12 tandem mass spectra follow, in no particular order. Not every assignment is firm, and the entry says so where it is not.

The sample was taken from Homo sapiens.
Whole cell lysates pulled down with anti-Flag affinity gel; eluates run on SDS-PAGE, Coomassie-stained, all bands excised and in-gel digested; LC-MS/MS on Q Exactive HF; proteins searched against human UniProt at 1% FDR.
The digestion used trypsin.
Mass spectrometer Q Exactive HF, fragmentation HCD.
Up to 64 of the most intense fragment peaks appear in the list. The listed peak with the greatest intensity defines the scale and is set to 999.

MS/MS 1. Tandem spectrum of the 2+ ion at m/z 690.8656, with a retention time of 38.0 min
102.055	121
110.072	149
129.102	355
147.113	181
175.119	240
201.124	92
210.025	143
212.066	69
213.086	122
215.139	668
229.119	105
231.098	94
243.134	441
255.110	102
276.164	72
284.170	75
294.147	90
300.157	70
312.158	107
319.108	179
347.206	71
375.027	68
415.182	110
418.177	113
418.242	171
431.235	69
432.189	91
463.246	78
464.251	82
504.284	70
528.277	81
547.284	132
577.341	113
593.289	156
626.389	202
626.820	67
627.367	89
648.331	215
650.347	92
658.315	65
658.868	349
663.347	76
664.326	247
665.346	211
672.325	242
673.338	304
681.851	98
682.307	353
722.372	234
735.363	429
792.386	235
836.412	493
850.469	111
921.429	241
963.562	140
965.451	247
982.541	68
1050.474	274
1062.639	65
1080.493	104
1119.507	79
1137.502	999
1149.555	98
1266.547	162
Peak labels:
147.113 y_1 +K
284.170 y_2 +H
431.235 y_3 +F
722.372 y_5 +PH[Carbamidomethyl]
850.469 y_6 +K
963.562 y_7 +L
1062.639 y_8 +V
319.108 b_3 +NGM[Oxidation]
418.177 b_4 +V
129.102 y_1-H2O
255.110 b_3-CH4SO
658.868 precursor-CH4SO^2
681.851 precursor-H2O^2
110.072 immonium H
Possible peptides: {"NGM[Oxidation]VLKPH[Carbamidomethyl]FHK": 0.35, "NGM[Oxidation]VLK[Carbamidomethyl]PHFHK": 0.05}
Localization is not certain.

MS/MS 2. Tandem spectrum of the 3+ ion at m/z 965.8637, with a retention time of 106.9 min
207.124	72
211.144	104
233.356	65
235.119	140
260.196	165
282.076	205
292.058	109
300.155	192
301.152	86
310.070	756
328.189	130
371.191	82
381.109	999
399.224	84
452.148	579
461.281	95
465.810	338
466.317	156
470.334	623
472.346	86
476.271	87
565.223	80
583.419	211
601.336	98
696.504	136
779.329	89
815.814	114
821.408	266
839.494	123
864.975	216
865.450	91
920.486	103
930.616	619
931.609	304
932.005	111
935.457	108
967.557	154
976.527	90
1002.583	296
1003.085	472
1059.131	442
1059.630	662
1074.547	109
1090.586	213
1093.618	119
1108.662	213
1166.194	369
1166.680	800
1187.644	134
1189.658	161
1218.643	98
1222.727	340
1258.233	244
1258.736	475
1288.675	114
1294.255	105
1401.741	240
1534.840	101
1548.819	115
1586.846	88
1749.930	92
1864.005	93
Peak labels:
260.196 y_2 +LK
470.334 y_4 +PL
583.419 y_5 +L
696.504 y_6 +I
930.616 y_8 +PH
465.810 y_8^2
1002.583 y_17^2
1059.131 y_18^2 +L
1108.662 y_19^2 +V
1166.194 y_20^2 +D
1222.727 y_21^2 +L
1258.233 y_22^2 +A
310.070 b_3 +C[Trioxidation]SA
381.109 b_4 +A
452.148 b_5 +A
565.223 b_6 +L
779.329 b_8 +DV
292.058 b_3-H2O
282.076 a_3
207.124 PH-CO internal
211.144 LP internal
235.119 PH internal
300.155 ALD internal
301.152 SAAA internal
328.189 LDV internal
371.191 AALD internal
399.224 ALDV internal
1003.085 y_17^2 isotope
1059.630 y_18^2 isotope
1258.736 y_22^2 isotope
Possible peptides: {"C[Trioxidation]SAAALDVLANVYRDELLPHILPLLK": 0.40}

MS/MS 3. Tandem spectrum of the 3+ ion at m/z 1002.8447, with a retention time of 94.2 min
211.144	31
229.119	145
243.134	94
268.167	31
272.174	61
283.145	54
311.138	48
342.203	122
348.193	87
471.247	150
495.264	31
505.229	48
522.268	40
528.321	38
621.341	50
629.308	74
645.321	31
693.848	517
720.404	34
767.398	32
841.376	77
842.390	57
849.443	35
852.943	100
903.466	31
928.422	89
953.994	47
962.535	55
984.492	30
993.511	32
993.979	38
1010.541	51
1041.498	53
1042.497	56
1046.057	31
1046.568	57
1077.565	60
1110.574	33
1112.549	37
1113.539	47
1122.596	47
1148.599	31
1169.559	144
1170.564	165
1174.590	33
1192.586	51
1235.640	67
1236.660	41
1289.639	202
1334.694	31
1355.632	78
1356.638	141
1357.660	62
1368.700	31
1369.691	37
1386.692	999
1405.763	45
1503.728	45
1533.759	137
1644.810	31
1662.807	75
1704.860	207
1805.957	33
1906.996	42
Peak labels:
1148.599 y_9
1235.640 y_10 +S
1334.694 y_11 +V
1405.763 y_12 +A
1704.860 y_15 +PAM
852.943 y_15^2
1805.957 y_16 +T
903.466 y_16^2
1906.996 y_17 +T
953.994 y_17^2
1010.541 y_18^2 +I
1046.057 y_19^2 +A
1174.590 y_21^2 +EQ
348.193 b_3 +ALY
495.264 b_4 +F
1357.660 b_24-NH3^2
Possible peptides: {"ALYFYEQAITTPAMAVSHIMLESYKK as its M+1 isotope": 0.75, "ALYFYEQ[Deamidated]AITTPAMAVSHIMLESYKK": 0.15}
Either deamidation, or the instrument picked a heavier isotope.

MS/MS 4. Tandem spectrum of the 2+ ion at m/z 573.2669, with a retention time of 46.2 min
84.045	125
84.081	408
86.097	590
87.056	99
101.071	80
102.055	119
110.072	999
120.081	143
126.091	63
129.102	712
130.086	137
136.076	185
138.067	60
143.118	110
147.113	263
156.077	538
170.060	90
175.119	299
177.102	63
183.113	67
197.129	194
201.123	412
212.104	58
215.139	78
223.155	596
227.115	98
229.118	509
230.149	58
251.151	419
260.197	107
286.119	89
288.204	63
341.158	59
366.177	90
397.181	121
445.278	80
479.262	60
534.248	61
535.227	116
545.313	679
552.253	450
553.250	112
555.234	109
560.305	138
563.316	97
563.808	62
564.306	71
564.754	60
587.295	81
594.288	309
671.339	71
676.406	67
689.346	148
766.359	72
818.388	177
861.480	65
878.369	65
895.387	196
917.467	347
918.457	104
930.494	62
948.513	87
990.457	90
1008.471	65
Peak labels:
156.077 y_1 +H
227.115 y_2 +A
341.158 y_3 +N
552.253 y_5 +PN
895.387 y_8 +DID
1008.471 y_9 +I
251.151 b_2 +HI
366.177 b_3 +D
479.262 b_4 +I
594.288 b_5 +D
990.457 b_9
138.067 y_1-H2O
535.227 y_5-NH3
878.369 y_8-NH3
223.155 a_2
564.754 precursor-NH3^2
397.181 PNNA internal
86.097 immonium L/I
87.056 immonium N
110.072 immonium H
Possible peptides: {"HIDIDPNNAH": 0.90}
Mods: none
Elemental formula: C48H72N16O17
Intensity explained: 42%
Bond coverage: 8 of 9
Termini: one end was not made by the enzyme

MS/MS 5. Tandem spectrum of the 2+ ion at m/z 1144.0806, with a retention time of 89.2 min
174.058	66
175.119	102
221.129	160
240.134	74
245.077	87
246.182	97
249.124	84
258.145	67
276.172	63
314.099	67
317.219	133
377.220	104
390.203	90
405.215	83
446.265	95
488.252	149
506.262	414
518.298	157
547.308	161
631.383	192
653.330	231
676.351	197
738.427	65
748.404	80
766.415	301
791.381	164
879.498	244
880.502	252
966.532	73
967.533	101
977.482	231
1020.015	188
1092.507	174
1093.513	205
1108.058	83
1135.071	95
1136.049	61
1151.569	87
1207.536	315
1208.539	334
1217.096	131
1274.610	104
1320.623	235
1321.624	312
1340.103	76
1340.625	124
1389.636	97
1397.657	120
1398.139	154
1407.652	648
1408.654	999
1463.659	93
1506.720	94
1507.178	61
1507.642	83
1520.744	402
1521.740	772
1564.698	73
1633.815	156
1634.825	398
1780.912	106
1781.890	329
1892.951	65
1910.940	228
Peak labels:
246.182 y_2 +VK
317.219 y_3 +A
446.265 y_4 +E
547.308 y_5 +T
676.351 y_6 +E
791.381 y_7 +D
977.482 y_9 +SV
1092.507 y_10 +D
1207.536 y_11 +D
1320.623 y_12 +L
1407.652 y_13 +S
1520.744 y_14 +L
1633.815 y_15 +L
249.124 b_2 +TF
377.220 b_3 +K
506.262 b_4 +E
653.330 b_5 +F
766.415 b_6 +L
879.498 b_7 +L
966.532 b_8 +S
1389.636 y_13-H2O
488.252 b_4-H2O
748.404 b_6-H2O
221.129 a_2
1135.071 precursor-NH3^2
240.134 KE-H2O internal
245.077 DE internal
258.145 KE internal
276.172 FK internal
390.203 EFL internal
405.215 FKE internal
518.298 KEFL internal
880.502 b_7 isotope
967.533 b_8 isotope
1093.513 y_10 isotope
1208.539 y_11 isotope
1321.624 y_12 isotope
1408.654 y_13 isotope
1521.740 y_14 isotope
1634.825 y_15 isotope
Possible peptides: {"TFKEFLLSLDDSVDETEAVK as its M+1 isotope": 0.99}
Mods: none
Elemental formula: C102H160N22O37
Intensity explained: 77%
Bond coverage: 16 of 19

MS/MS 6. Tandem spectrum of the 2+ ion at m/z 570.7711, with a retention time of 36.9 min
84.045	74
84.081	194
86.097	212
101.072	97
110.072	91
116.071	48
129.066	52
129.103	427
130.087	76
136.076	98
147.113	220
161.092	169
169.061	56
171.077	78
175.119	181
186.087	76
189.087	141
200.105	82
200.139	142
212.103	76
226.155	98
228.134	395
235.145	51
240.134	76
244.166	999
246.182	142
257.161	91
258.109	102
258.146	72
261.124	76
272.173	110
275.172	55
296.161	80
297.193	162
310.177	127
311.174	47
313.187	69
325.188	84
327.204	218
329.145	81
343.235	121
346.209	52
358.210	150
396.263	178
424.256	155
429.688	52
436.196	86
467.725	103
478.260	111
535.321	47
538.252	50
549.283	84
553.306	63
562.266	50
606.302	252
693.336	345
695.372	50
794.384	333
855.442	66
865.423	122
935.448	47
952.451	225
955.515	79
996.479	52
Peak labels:
175.119 y_1 +R
436.196 y_3 +SC[Propionamide]
549.283 y_4 +L
606.302 y_5 +G
693.336 y_6 +S
794.384 y_7 +T
865.423 y_8 +A
952.451 y_9 +S
189.087 b_2 +TS
467.725 y_9-H2O^2
171.077 b_2-H2O
258.109 b_3-H2O
329.145 b_4-H2O
161.092 a_2
240.134 SGL-H2O internal
258.146 SGL internal
86.097 immonium L/I
Possible peptides: {"TSSATSGLSC[Propionamide]R": 0.75}

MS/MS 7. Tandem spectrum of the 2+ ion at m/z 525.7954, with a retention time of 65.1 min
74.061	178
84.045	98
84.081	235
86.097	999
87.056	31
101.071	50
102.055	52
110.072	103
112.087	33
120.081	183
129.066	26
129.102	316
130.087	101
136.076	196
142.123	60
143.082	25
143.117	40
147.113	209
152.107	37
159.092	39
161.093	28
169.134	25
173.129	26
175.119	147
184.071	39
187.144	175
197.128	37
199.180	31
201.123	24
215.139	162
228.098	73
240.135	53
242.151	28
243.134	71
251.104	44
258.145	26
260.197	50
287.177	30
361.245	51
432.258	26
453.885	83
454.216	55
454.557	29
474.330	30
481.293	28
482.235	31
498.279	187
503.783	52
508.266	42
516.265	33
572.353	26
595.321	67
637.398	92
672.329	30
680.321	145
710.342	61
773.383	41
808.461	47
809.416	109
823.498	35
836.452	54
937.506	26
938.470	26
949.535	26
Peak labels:
147.113 y_1 +K
260.197 y_2 +L
361.245 y_3 +T
474.330 y_4 +I
637.398 y_5 +Y
823.498 y_7 +SV
949.535 y_9 +S[Dehydrated]G
228.098 b_3 +TS[Dehydrated]G
129.102 y_1-H2O
130.087 y_1-NH3
672.329 b_7-H2O
773.383 b_8-H2O
74.061 a_1
143.082 a_2
84.081 immonium K-NH3
86.097 immonium L/I
136.076 immonium Y
Possible peptides: {"TS[Dehydrated]GSVYITLK": 0.50, "T[Dehydrated]SGSVYITLK": 0.25, "TSGS[Dehydrated]VYITLK": 0.10}
Localization is not certain.

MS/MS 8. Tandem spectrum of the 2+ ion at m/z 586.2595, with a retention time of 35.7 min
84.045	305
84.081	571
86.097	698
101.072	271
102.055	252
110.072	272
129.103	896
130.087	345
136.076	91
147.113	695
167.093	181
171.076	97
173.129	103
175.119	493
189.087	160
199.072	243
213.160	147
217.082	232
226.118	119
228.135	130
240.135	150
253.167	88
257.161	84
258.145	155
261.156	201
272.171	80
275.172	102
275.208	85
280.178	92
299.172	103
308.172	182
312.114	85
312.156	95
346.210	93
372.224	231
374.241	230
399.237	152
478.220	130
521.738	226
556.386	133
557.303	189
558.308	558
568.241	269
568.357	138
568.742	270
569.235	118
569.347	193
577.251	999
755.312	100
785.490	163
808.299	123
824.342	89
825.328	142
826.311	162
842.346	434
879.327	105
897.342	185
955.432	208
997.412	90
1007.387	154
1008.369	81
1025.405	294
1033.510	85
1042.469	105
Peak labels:
147.113 y_1 +K
275.172 y_2 +Q
346.210 y_3 +A
755.312 y_6 +EE[Cation:Na]E
842.346 y_7 +S
955.432 y_8 +L
478.220 y_8^2
1042.469 y_9 +S
521.738 y_9^2
217.082 b_2 +ES
826.311 b_7
897.342 b_8 +A
1025.405 b_9 +Q
129.103 y_1-H2O
130.087 y_1-NH3
257.161 y_2-H2O
258.145 y_2-NH3
824.342 y_7-H2O
825.328 y_7-NH3
199.072 b_2-H2O
312.156 b_3-H2O
808.299 b_7-H2O
879.327 b_8-H2O
1007.387 b_9-H2O
1008.369 b_9-NH3
102.055 a_1
189.087 a_2
997.412 a_9
577.251 precursor-H2O^2
84.045 immonium E-H2O
84.081 immonium K-NH3
86.097 immonium L/I
101.072 immonium Q
Possible peptides: {"ESLSEEEAQK, carrying a sodium ion in place of a proton (+21.982 Da) at an undetermined site": 0.90}

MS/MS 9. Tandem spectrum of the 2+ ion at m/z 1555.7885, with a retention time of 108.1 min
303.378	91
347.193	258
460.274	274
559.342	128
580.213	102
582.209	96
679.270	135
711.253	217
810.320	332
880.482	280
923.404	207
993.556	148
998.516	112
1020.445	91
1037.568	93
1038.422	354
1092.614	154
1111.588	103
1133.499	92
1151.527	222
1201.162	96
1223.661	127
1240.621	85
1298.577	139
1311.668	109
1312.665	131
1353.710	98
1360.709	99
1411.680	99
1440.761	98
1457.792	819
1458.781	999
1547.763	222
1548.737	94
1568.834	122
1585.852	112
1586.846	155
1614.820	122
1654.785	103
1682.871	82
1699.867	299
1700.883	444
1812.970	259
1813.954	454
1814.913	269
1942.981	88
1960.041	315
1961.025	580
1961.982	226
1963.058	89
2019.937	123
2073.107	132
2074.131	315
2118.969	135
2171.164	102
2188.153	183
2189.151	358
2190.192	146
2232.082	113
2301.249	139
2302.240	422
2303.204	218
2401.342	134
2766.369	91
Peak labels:
347.193 y_3 +AEK
460.274 y_4 +L
559.342 y_5 +V
880.482 y_8 +SSF
993.556 y_9 +L
1092.614 y_10 +V
1223.661 y_11 +M
1360.709 y_12 +H
1457.792 y_13 +P
1585.852 y_14 +Q
1699.867 y_15 +N
1812.970 y_16 +L
1960.041 y_17 +F
2073.107 y_18 +L
2188.153 y_19 +D
2301.249 y_20 +L
1440.761 y_13-NH3
1568.834 y_14-NH3
1682.871 y_15-NH3
1942.981 y_17-NH3
2171.164 y_19-NH3
1586.846 y_14 isotope
1700.883 y_15 isotope
2189.151 y_19 isotope
2302.240 y_20 isotope
Possible peptides: {"M[Oxidation]ASC[Carbamidomethyl]LEVLDLFLNQPHMVLSSFVLAEK as its M+3 isotope": 0.65, "M[Oxidation]ASC[Carbamidomethyl]LEVLDLFLN[Deamidated]QPHMVLSSFVLAEK as its M+2 isotope": 0.30}
Either deamidation, or the instrument picked a heavier isotope.

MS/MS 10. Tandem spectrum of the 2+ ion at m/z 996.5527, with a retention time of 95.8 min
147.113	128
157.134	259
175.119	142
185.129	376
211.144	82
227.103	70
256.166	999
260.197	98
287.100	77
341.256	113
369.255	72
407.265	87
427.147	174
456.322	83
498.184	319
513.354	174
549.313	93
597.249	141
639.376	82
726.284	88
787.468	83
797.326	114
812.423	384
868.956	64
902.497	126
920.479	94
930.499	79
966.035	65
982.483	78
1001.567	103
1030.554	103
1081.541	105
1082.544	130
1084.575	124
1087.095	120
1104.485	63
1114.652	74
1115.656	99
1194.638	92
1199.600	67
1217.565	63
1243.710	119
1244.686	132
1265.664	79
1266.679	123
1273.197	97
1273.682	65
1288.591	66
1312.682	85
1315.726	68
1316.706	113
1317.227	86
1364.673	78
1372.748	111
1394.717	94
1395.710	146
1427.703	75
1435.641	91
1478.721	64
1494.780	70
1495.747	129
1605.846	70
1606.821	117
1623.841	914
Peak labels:
147.113 y_1 +K
260.197 y_2 +L
407.265 y_3 +F
1199.600 y_10
1312.682 y_11 +L
1427.703 y_12 +D
1623.841 y_14 +PV
812.423 y_14^2
868.956 y_15^2 +I
185.129 b_2 +AI
256.166 b_3 +A
369.255 b_4 +I
930.499 b_9
1605.846 y_14-H2O
1606.821 y_14-NH3
157.134 a_2
341.256 a_4
902.497 a_9
211.144 IP internal
Possible peptides: {"AIAIPVDLDSQVNNLFLK and a sodium ion in place of a proton (+21.982 Da), position not fixed by the fragments": 0.90}

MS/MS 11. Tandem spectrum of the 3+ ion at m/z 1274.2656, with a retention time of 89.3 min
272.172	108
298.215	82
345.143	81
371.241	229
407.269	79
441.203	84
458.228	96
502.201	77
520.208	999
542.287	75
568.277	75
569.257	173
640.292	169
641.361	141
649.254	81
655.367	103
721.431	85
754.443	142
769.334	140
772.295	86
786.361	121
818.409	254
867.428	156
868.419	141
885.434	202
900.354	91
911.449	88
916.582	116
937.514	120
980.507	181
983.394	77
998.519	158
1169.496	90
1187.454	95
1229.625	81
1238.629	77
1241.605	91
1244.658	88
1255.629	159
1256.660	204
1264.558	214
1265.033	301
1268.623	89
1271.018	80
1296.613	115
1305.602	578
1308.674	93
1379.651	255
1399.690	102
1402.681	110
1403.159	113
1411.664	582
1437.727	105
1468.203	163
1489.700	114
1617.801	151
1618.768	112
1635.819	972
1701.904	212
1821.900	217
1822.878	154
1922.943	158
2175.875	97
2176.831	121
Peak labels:
407.269 y_3 +FLK
721.431 y_6 +AKD
937.514 y_8 +SE
1308.674 y_11 +EEL
1437.727 y_12 +E
1635.819 y_14 +PT
818.409 y_14^2
1821.900 y_15 +W
911.449 y_15^2
1922.943 y_16 +T
1305.602 y_22^2
1411.664 y_24^2 +PD
1468.203 y_25^2 +I
345.143 b_3 +QES
458.228 b_4 +L
786.361 b_7 +QAE
885.434 b_8 +V
998.519 b_9 +I
1617.801 y_14-H2O
1618.768 y_14-NH3
1296.613 y_22-H2O^2
1379.651 y_24-CH4SO^2
1403.159 y_24-NH3^2
441.203 b_4-NH3
568.277 b_5-H2O
569.257 b_5-NH3
640.292 b_6-NH3
769.334 b_7-NH3
867.428 b_8-H2O
868.419 b_8-NH3
980.507 b_9-H2O
Possible peptides: {"QESLQAEVIPDPM[Oxidation]EGEQTWPTEEELSEAKDFLK as its M+1 isotope": 0.85}
Mods: oxidation on M13
Elemental formula: C166H255N39O62S
Intensity explained: 55%
Bond coverage: 14 of 32

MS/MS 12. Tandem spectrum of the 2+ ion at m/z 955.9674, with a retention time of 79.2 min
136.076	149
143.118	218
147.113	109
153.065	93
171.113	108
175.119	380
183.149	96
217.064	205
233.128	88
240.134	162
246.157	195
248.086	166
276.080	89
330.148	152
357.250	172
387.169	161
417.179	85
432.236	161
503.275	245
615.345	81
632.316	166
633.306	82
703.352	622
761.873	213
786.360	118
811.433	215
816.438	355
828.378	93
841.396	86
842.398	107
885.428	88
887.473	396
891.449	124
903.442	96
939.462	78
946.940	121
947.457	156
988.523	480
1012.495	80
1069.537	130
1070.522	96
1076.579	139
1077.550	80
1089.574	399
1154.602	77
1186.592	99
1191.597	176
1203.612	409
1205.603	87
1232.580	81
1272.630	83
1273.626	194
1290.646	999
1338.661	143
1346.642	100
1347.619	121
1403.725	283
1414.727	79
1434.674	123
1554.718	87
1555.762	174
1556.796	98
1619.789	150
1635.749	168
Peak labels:
147.113 y_1 +K
357.250 y_3 +PI
615.345 y_6 +SGN
891.449 y_8 +EF
1076.579 y_10 +GK
1191.597 y_11 +D
1338.661 y_12 +F
828.378 y_14^2 +DW[Oxidation]
761.873 y_13-H2O^2
947.457 precursor-NH3^2
Possible peptides: {"AAIDW[Oxidation]FDGKEFSGNPIK": 0.40}